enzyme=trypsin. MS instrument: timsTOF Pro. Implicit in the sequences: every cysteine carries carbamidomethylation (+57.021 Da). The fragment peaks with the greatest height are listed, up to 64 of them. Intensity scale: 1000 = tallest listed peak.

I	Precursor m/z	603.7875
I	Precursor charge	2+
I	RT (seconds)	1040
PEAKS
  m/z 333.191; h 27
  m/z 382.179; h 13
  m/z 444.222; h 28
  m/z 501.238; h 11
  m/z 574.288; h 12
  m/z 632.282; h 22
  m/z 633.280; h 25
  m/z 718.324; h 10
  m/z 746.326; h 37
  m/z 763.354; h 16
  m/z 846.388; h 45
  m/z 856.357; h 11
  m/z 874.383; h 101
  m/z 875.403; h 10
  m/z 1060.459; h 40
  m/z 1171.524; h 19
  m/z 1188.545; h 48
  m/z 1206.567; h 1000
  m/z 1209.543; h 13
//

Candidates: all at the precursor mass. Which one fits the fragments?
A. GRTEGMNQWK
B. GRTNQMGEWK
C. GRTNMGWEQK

Which one? A, GRTEGMNQWK.

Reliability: high, 99%
Assignments: y2 333.19 | y6 763.35 | y6++ 382.18 | b4 444.22 | b5 501.24 | b6 632.28 | b7 746.33 | b8 874.38 | b9 1060.46 | a7 718.32 | a8 846.39 | p 1206.57